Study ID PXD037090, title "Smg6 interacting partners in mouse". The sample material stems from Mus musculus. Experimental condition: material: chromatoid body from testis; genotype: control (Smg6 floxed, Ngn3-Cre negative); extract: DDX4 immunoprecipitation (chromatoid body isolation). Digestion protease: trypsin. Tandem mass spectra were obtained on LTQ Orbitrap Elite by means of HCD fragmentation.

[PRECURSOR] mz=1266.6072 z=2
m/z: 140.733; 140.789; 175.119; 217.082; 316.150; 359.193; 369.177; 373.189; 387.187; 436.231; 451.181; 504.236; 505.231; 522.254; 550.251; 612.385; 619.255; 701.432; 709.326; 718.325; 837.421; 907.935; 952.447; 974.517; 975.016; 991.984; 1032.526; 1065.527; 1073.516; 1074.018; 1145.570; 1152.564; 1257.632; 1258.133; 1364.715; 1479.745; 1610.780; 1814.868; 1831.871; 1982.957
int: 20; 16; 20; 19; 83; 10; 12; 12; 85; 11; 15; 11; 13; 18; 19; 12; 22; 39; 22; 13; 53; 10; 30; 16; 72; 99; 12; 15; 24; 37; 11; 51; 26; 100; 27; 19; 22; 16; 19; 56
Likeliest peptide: TDVAYPAGFMDVISIDKSGENFR
Reliability: 0.99
Mods: none
Intensity explained: 67%
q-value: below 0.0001
Protein's organism: Mus musculus
Measured neutral mass: 2531.200 Da
Order not fixed by the main ion series: T1-D2, P6-A7, G8-F9, V12-I13, S18-E20, N21-F22
Peaks accounted for: y1 at 175.12, y3 at 436.23, y6 at 709.33, y7 at 837.42, y8 at 952.45, y9 at 1065.53, y10 at 1152.56, y12 at 1364.72, y13 at 1479.75, y14 at 1610.78, y16 at 1814.87, y16^2+ at 907.94, y18 at 1982.96, y18^2+ at 991.98, y19^2+ at 1073.52, b2 at 217.08, b3 at 316.15, b4 at 387.19, b5 at 550.25, b4-H2O at 369.18, a4 at 359.19, a5 at 522.25, PAGF internal at 373.19, PAGFMD internal at 619.26, y19^2+ 13C at 1074.02